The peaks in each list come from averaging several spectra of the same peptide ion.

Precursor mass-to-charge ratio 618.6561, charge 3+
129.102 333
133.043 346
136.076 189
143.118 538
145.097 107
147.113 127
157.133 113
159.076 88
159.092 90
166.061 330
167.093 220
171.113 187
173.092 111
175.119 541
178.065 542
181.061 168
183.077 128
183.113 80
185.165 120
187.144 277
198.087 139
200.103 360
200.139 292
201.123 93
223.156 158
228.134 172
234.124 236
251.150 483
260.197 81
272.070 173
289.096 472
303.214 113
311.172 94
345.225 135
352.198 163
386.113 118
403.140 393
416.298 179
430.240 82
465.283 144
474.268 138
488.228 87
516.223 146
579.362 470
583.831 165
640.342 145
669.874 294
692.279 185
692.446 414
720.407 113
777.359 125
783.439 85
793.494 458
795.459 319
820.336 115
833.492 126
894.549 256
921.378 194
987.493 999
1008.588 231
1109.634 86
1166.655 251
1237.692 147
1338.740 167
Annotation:
- y1, 175.119
- b2, 289.096
- y4, 579.362
- y6, 793.494
- y5, 692.446
- b3, 403.140
- a1, 133.043
- y12(2+), 669.874
- y3-NH3(2+), 200.139
- y7, 894.549
- y10, 1166.655
- y8, 1008.588
- immonium Y, 136.076
- y3, 416.298
- b2-NH3, 272.070
- int. NI, 228.134
- y12, 1338.740
- y10(2+), 583.831
- y11, 1237.692
- b4, 516.223
- b3-NH3, 386.113
- y2, 303.214
- int. TA, 173.092
- int. TA-CO, 145.097
- int. GT, 159.076
- a4, 488.228
- y9, 1109.634
- y14(2+), 783.439
Candidate: C(+57.02)QNITAGTNTTLYLKR (prob. 99%)
Molecular formula: C78H132N24O26S
Share of listed intensity explained: 45%
Backbone bonds with an ion: 14 of 15
Species: Escherichia coli

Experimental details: In terms of species, the sample is from Escherichia coli. Peptide fragmentation: HCD.